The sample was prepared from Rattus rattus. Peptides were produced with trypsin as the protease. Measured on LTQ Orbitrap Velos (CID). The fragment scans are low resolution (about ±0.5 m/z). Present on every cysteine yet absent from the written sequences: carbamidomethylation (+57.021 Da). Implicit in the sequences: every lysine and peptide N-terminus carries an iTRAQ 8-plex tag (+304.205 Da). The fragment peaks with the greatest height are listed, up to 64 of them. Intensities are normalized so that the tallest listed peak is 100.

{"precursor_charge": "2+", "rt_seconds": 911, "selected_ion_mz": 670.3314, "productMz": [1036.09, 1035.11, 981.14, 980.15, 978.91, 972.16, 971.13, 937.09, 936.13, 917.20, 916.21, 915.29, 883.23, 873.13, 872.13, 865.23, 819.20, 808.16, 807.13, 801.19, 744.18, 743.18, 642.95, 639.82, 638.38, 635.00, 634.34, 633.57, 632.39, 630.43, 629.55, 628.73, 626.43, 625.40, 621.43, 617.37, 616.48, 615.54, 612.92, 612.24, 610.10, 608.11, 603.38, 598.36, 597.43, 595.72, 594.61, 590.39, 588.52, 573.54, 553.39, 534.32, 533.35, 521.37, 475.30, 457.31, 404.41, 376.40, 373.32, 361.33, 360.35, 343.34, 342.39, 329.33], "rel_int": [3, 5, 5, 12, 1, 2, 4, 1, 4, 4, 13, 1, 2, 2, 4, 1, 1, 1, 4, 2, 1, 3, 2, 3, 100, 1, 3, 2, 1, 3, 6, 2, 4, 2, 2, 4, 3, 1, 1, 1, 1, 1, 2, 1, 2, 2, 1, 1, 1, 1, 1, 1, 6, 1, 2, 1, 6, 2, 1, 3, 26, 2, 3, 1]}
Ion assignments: 360.35 y(3)+ +QGR | 603.38 y(5)+ +QN[Deamidated] | 533.35 b(2)+ +VE | 980.15 b(6)+ | 361.33 y(3)+ M+1 | 534.32 b(2)+ M+1 | 981.14 b(6)+ M+1
Best candidate: VEGM[Oxidation]QN[Deamidated]QGR, probability 98%
Modified residues: oxidation on M4 and deamidation on N6
Elemental formula: C46[13C]7H90N17[15N]O20S
Monoisotopic mass: 1338.6505 Da
Precursor error: -1.7 ppm
Bond coverage: 3 of 8
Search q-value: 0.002
Residues whose order the peaks leave open: V1-E2, G3-M4, Q5-N6, Q7-R9